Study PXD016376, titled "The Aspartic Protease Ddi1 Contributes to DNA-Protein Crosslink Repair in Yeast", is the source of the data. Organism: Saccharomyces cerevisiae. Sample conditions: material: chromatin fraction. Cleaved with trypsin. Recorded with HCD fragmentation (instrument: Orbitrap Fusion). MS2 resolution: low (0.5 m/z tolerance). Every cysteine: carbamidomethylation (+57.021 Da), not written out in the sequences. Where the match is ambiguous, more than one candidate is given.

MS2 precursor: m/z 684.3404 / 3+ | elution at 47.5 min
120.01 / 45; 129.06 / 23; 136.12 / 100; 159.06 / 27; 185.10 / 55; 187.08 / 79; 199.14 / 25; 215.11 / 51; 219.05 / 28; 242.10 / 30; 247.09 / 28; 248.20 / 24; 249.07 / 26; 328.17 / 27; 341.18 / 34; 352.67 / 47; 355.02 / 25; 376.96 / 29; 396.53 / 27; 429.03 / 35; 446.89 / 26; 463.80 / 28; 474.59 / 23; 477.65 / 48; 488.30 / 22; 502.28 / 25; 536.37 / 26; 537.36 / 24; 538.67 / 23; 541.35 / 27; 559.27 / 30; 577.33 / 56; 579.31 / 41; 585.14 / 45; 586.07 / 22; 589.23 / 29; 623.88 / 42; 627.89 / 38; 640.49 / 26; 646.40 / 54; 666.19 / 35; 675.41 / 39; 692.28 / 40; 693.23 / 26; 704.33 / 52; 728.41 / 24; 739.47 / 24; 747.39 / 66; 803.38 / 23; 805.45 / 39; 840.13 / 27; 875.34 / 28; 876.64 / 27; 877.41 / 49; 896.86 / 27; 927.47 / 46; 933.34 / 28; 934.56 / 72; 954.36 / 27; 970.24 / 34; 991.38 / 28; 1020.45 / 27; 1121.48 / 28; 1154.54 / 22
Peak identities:
ion	m/z
y5+	579.31
y6+	692.28
y7+	805.45
y8+	934.56
y10++	585.14
b8+	954.36
b8++	477.65
b10++	623.88
y1-H2O+	129.06
b9++ or b14+++	559.27
immonium F	120.01
immonium Y	136.12
Peptide: KFHDLQNAYEILSDETK
Estimated confidence: firm, 99%
Molecular formula: C91H139N23O31
Precursor error: -0.7 ppm
Share of listed intensity explained: 24%
Bond coverage: 6 of 16
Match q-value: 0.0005
Protein: DnaJ homolog 1, mitochondrial (MDJ1, P35191)
Position in protein: 101-117
Organism: Saccharomyces cerevisiae